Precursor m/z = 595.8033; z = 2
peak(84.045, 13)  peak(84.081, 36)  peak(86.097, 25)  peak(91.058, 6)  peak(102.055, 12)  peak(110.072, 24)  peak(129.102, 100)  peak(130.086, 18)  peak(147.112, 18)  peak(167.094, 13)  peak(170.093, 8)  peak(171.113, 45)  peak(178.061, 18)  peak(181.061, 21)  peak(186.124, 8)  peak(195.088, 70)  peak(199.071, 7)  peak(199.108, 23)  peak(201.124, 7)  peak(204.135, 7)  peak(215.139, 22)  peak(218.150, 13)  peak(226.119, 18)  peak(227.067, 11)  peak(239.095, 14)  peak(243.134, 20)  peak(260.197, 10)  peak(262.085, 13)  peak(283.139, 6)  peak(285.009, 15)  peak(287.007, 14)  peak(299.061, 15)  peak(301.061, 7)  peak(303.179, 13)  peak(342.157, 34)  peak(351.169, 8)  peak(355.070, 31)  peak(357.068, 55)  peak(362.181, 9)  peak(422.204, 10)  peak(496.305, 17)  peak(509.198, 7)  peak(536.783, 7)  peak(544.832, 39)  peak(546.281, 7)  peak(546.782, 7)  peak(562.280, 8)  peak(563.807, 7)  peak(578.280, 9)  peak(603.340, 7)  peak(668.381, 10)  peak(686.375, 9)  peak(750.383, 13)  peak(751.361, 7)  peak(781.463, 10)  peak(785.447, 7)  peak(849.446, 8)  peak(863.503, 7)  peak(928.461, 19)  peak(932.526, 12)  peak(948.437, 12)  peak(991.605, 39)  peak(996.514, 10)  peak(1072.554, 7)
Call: GHFVTQVAM[+15.9949]GK
Confidence: almost certain
Also possible: none close
Modified residues: oxidation on M9 | Monoisotopic mass: 1189.5914 Da | Precursor mass error: +0.6 ppm | Share of listed intensity explained: 36% | Bond coverage: 7 of 10 | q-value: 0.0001 | From protein: E3 ubiquitin-protein ligase MYCBP2 (Mycbp2, Q7TPH6) | Protein positions: 680-690
Assigned peaks: 129.10 y1-H2O, 195.09 b2, 84.08 imm(K-NH3), 342.16 b3, 110.07 imm(H), 147.11 y1, 130.09 y1-NH3, 750.38 y7, 84.05 imm(Q-NH3), 167.09 a2, 996.51 y9, 422.20 y4, 849.45 y8, 351.17 y3, 186.12 y2-H2O, 785.45 y8-CH4SO, 204.14 y2

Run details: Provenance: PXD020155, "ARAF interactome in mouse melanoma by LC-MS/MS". The sample was obtained from Mus musculus. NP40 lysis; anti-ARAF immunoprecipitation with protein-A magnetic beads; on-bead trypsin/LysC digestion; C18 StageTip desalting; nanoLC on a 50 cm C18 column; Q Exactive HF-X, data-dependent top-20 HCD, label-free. Experimental condition: strain: NRAS-mutated mouse melanoma cells; material: cultured melanoma cells; medium: HAM F-12 with 10% fetal bovine serum; extract: anti-ARAF immunoprecipitation, on-bead tryptic digest. The proteins had been digested by trypsin. Instrument: Q Exactive HF-X, HCD.